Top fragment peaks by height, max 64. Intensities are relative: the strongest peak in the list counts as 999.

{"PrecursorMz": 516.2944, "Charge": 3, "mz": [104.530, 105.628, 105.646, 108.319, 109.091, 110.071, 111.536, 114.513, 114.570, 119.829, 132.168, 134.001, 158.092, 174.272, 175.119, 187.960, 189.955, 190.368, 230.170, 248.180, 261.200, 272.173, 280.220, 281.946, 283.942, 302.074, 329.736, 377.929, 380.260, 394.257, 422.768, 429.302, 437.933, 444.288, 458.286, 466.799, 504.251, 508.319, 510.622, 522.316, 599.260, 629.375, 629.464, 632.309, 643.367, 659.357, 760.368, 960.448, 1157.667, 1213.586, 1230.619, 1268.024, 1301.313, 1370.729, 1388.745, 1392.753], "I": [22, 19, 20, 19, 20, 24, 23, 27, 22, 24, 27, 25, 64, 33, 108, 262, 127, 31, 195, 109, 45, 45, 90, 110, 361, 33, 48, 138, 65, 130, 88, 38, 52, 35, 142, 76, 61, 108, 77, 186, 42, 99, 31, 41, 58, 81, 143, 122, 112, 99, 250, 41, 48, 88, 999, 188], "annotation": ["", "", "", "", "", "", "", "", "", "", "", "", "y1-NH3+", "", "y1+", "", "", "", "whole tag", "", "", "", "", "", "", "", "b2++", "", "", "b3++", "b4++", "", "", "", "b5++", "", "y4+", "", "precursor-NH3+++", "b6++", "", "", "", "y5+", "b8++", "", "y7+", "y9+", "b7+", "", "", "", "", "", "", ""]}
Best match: [+229.1629]-K[+229.1629]AEGAQNQSR (99%)
Precursor error: -1.0 ppm | Bonds covered: 9 of 9 | Order not shown by the fragments: none

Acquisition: Organism(s): Canis lupus familiaris. Sample details: strain: MDCK-II. Protein digestion was performed with trypsin. These spectra were measured on Orbitrap Fusion Lumos.